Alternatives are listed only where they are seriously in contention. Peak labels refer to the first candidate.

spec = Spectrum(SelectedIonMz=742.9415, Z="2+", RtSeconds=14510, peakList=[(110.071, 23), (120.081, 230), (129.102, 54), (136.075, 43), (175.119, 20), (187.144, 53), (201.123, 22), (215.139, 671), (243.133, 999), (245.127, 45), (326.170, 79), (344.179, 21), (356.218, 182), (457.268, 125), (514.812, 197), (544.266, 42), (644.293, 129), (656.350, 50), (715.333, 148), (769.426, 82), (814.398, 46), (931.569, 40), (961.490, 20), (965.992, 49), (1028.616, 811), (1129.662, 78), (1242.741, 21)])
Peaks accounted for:
y9 931.569
y10 1028.616
y10++ 514.812
y11 1129.662
y12 1242.741
b2 243.133
b3 356.218
b4 457.268
y1-H2O 129.102
a2 215.139
internal-ELT-H2O 326.170
internal-ELT 344.179
Top candidate: LELTPGTMVVALLK
Reliability: strong, 90%
Modified residues: none | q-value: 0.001 | From protein: Molybdate transport regulator (modR, Q88QX4) | Stretches of unproven order: L1-E2, G6-K14

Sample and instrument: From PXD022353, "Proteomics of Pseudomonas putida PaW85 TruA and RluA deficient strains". The sample was sourced from Pseudomonas putida KT2440. Sample details: strain: PaW85 (KT2440 isogenic); material: whole cells; genotype: wild type; medium: M9 glucose + casamino acids; time: mid-log phase. The peptides result from digestion with trypsin. The mass spectrometer was LTQ Orbitrap XL.